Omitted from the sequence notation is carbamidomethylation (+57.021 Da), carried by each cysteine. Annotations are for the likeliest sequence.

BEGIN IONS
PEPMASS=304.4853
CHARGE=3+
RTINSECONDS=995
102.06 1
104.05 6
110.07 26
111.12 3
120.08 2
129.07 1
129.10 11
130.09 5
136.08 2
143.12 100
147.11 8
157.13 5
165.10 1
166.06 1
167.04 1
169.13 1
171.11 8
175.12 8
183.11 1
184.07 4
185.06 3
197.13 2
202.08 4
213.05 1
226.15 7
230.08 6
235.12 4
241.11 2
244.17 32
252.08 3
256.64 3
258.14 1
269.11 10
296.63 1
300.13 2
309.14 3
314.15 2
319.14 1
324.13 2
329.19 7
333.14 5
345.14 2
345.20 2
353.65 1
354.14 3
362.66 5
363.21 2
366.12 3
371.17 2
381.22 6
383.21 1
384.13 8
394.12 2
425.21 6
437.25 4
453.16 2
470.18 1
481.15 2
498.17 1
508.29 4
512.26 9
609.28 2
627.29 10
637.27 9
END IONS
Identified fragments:
y1 +K 147.11
y2 +P 244.17
y3 +H 381.22
y4 +M 512.26
y4(2+) 256.64
y5 +D 627.29
y5(2+) 314.15
y6(2+) +N 371.17
b2 +GI 171.11
y1-H2O 129.10
y1-NH3 130.09
y2-H2O 226.15
y3-H2O 363.21
y5-H2O 609.28
y6-NH3(2+) 362.66
a2 143.12
internal ND-CO 202.08
internal ND 230.08
internal HP 235.12
internal MH-CO 241.11
internal MH 269.11
internal DMH 384.13
internal NDMH 498.17
Imm-M 104.05
Imm-H 110.07
Call: GINDMHPK, confident
Mods: none
Elemental formula: C38H62N12O12S
Theoretical neutral mass: 910.4331 Da
Precursor error: +1.1 ppm
Share of listed intensity explained: 72%
Backbone bonds with an ion: 6 of 7
Precursor neutral mass: 910.434 Da
Order not fixed by the main ion series: G1-I2

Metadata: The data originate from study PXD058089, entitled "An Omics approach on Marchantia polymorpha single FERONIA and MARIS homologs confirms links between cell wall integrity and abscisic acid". Organism of origin: Marchantia polymorpha. Conditions of this sample: run type: fraction series; material: thallus with rhizoids; pooled conditions: Tak-1, Tak-2, Mpfer-1, Mpmri-1; extract: strong cation exchange fractionation; fraction: SCX fraction 8. The enzyme used for digestion was trypsin. MS instrument: Q Exactive Plus | fragmentation: HCD.